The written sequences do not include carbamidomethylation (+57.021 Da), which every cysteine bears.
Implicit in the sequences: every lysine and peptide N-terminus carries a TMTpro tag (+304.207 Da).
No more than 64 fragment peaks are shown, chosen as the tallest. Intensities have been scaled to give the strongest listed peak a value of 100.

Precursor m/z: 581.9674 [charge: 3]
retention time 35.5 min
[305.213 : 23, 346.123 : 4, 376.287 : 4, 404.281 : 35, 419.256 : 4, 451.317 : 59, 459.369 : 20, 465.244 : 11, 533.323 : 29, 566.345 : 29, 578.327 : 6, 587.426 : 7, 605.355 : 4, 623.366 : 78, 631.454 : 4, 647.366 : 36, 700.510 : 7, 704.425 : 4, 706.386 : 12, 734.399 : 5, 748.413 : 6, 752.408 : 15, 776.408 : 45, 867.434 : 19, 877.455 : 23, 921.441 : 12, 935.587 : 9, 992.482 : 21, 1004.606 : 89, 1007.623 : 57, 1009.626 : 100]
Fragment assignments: 623.366: y3 | 451.317: y1 | 776.408: b4 | 647.366: b3 | 404.281: b1 | 533.323: b2 | 566.345: y2 | 877.455: b5 | 305.213: cleaved tag | 992.482: b6 | 867.434: y5 | 752.408: y4 | 748.413: a4 | 734.399: y4-H2O | 346.123: int(ETD) | 376.287: a1 | 605.355: y3-H2O
Sequences that fit:
* VENETDEGDK (firm)
Calculated monoisotopic mass: 1742.8820 Da
Mass error: -0.9 ppm
Explained intensity: 56%
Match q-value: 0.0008
From protein: SWI/SNF complex subunit SMARCC1 (SMARCC1, Q92922)
Residues: 797-806
Measured neutral mass: 1742.880 Da

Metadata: This one is from Homo sapiens. Conditions of this sample: run type: fraction series; extract: whole proteome (no phospho-enrichment); tmt channels: vehicle (DMSO) or ALK inhibitor (AL1), monoculture or coculture with fibroblasts, 4 replicates each; fraction: 19. Protein cleavage by trypsin. Spectra from Q Exactive.